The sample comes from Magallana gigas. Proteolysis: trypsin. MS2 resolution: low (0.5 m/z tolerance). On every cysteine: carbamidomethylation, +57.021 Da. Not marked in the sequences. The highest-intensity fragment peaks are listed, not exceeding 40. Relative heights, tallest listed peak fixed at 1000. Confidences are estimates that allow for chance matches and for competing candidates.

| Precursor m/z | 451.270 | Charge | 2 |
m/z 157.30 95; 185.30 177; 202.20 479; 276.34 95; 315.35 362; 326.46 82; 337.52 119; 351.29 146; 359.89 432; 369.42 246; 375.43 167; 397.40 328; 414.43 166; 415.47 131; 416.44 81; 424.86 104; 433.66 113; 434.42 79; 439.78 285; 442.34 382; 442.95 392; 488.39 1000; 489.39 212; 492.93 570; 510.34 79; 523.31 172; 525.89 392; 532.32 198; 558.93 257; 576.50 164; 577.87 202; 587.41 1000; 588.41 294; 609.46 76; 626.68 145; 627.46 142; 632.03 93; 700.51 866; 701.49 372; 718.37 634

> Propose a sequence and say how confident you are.
SNLVLVEK (confidence 99%)

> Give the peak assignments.
488.39 [y4] | 587.41 [y5] | 700.51 [y6] | 202.20 [b2] | 442.34 [precursor-H2O++] | 701.49 [y6 iso1] | 315.35 [b3] | 588.41 [y5 iso1] | 489.39 [y4 iso1] | 185.30 [b2-NH3] | 375.43 [y3] | 414.43 [b4] | 626.68 [b6] | 276.34 [y2] | 510.34 [b5-NH3] | 609.46 [b6-NH3]

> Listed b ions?
b2, b3, b4 and b6.

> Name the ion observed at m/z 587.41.
m/z 587.41 corresponds to y5, i.e. the last 5 residues (VLVEK), charge 1+.

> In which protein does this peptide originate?
Sushi, von Willebrand factor type A, EGF and pentraxin domain-containing protein 1 (A0A8W8JQB4), residues 541 to 548; number of other genes with the same peptide: 4.